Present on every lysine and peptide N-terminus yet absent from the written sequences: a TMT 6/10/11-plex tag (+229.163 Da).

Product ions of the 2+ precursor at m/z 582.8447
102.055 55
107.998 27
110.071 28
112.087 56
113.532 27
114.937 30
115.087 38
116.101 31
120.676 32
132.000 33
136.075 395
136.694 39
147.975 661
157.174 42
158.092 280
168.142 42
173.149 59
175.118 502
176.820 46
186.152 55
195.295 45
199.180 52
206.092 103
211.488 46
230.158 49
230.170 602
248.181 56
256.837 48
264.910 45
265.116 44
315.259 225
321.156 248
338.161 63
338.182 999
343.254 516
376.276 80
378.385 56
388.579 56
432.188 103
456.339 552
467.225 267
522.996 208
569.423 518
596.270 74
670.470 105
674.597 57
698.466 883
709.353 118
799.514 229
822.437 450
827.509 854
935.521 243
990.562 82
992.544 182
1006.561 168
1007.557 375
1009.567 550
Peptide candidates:
1. LLLEEYR: 0.99
Molecular formula: C51[13C]4H90N11[15N]O15 | Theoretical neutral mass: 1163.6753 Da | Precursor mass error: -0.4 ppm | Share of listed intensity explained: 67% | Stretches of unproven order: none
Ions assigned:
ion	m/z
y1	175.118
y2	338.182
y3	467.225
y4	596.270
y5	709.353
y6	822.437
b1	343.254
b2	456.339
b3	569.423
b4	698.466
b5	827.509
y1-NH3	158.092
y2-NH3	321.156
a1	315.259
a4	670.470
a5	799.514
immonium E	102.055
immonium R-NH3	112.087
immonium Y	136.075
intact tag	230.170

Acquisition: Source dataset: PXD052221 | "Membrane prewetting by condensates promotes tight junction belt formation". The sample is from Canis lupus familiaris. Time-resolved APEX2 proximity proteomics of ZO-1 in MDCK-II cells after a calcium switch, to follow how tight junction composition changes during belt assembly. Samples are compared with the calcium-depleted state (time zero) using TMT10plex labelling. Sample conditions: strain: MDCK-II. Proteins were digested with trypsin. Instrument | Orbitrap Fusion Lumos.